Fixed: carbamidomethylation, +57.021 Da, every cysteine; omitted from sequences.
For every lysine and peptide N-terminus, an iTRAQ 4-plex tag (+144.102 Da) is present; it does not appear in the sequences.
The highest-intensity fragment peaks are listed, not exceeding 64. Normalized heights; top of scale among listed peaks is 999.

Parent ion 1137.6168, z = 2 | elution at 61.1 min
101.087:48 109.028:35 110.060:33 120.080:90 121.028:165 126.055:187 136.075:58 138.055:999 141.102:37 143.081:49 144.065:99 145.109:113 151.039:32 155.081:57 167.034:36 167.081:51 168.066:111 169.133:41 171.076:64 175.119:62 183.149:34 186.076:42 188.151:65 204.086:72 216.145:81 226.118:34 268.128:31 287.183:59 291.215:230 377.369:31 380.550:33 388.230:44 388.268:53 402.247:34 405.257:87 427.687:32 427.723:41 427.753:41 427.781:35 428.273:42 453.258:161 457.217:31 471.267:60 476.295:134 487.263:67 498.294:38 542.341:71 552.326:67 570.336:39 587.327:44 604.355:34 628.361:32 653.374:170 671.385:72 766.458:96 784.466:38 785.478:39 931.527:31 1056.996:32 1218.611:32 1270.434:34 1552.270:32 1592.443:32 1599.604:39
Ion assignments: 291.215 y(1); 653.374 b(6)-H2O; 453.258 b(4)-H2O; 476.295 y(3); 145.109 cleaved tag; 766.458 b(7)-H2O; 120.080 imm F; 405.257 y(2); 216.145 b(1); 671.385 b(6); 542.341 a(5); 552.326 b(5)-H2O; 188.151 a(1); 471.267 b(4); 287.183 b(2); 388.230 y(2)-NH3; 587.327 y(4)-NH3; 570.336 b(5); 498.294 internal PSVTL; 784.466 b(7); 604.355 y(4); 931.527 b(8)
Suggested sequence: AAPSVTLFPPSSEELQANK
Confidence in the match: 99%
PTMs: only the fixed ones | Explained intensity: 37% | Backbone bonds with an ion: 11 of 18 | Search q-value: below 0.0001 | Neutral mass: 2273.219 Da | Residues whose order the peaks leave open: P3-S4, P9-L15

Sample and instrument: Organism(s): Homo sapiens. Experimental condition: material: brain vessel tissue; groups in itraq mix: control and three intracranial aneurysm subgroups (pooled). Proteins were subjected to digestion with trypsin. Instrument and fragmentation method: LTQ Orbitrap, HCD.